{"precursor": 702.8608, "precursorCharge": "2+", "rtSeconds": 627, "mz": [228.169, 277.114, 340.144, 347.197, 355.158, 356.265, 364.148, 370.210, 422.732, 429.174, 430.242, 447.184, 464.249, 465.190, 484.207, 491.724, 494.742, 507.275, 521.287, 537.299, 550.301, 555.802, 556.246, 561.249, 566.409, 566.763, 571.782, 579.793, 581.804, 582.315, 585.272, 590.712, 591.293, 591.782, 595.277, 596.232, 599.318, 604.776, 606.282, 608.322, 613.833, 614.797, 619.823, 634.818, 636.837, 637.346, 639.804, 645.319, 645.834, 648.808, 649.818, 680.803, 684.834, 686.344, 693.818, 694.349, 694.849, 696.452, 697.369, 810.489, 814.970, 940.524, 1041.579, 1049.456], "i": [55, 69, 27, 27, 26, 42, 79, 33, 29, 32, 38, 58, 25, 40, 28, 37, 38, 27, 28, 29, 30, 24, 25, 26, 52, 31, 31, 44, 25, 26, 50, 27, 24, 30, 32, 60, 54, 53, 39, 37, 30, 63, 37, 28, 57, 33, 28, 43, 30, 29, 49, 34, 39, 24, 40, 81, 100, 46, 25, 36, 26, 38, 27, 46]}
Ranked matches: {"VKKPIENMTSSGN": "99%"}
Formula: C58H101N17O21S; Theoretical neutral mass: 1403.7079 Da; Error: -0.6 ppm; Backbone bonds with an ion: 9 of 12; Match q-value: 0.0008; From protein: Seed biotin-containing protein SBP65 (LOC101504303, A0A1S2XET4); Taxon: Cicer arietinum; Observed mass: 1403.707 Da; Peptide ends: one end was not made by the enzyme
Marked peaks: {"b2": 228.169, "y3": 277.114, "b3": 356.265, "y4": 364.148, "y5-H2O": 447.184, "y5": 465.190, "b9(2+)": 521.287, "b10-H2O(2+)": 555.802, "b5": 566.409, "internal PIENM": 585.272, "y6": 596.232, "b11-H2O(2+)": 599.318, "b11(2+)": 608.322, "b12(2+)": 636.837, "prec-NH3(2+)": 694.349, "prec-NH3(2+)+i": 694.849, "b8": 940.524, "b9": 1041.579, "y10": 1049.456}

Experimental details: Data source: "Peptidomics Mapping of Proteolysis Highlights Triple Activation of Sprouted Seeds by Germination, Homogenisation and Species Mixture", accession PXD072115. Tandem mass spectra were obtained on timsTOF Pro.